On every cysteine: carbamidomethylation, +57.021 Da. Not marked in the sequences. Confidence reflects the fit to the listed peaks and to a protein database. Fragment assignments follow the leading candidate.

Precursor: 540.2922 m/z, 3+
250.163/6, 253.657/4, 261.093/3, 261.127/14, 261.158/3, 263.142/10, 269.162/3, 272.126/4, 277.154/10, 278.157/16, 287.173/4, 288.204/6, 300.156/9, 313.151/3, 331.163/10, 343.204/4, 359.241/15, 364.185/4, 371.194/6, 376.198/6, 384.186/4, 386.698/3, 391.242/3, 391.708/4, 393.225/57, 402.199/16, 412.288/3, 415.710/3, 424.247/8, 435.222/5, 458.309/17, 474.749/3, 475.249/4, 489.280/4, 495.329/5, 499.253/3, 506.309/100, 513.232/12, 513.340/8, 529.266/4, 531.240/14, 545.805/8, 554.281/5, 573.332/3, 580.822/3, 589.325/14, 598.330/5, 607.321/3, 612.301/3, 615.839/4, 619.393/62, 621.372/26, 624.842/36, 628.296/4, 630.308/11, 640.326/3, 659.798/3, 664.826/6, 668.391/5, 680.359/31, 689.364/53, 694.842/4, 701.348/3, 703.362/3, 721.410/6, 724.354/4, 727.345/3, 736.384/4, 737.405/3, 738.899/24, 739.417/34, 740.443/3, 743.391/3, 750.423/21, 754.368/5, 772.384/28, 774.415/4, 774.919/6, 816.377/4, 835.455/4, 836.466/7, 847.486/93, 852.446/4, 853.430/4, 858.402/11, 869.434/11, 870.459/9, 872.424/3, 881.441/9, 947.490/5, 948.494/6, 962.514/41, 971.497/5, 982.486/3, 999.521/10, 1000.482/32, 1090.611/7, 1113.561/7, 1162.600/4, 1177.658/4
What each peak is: 393.225: y3, 506.309: y4, 253.657: y4 2+, 619.393: y5, 847.486: y7, 424.247: y7 2+, 962.514: y8, 1090.611: y9, 545.805: y9 2+, 589.325: y10 2+, 624.842: y11 2+, 689.364: y12 2+, 738.899: y13 2+, 774.415: y14 2+, 371.194: b4, 529.266: b6, 772.384: b8, 386.698: b8 2+, 869.434: b9, 435.222: b9 2+, 1000.482: b10, 1113.561: b11, 376.198: y3-NH3, 489.280: y4-NH3, 615.839: y11-H2O 2+, 680.359: y12-H2O 2+, 640.326: b7-NH3, 754.368: b8-H2O, 261.158: int. LF, 269.162: int. ASK-H2O, 287.173: int. ASK, 300.156: int. AVE, 313.151: int. SKD-H2O, 331.163: int. SKD, 402.199: int. ASKD, 774.919: y14 2+ 13C
Top hit: AAVEASKDPMILFAR
P(correct): 0.99
Monoisotopic mass: 1617.8549 Da
Share of listed intensity explained: 62%
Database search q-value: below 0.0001
Measured neutral mass: 1617.855 Da

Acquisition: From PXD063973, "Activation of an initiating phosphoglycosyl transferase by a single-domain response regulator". The sample material stems from Myxococcus xanthus DK 1622. Conditions of this sample: strain: DK1622 background; material: cells. Enzymatic digestion was performed using trypsin. Acquisition details: instrument Orbitrap Exploris 480, fragmentation HCD.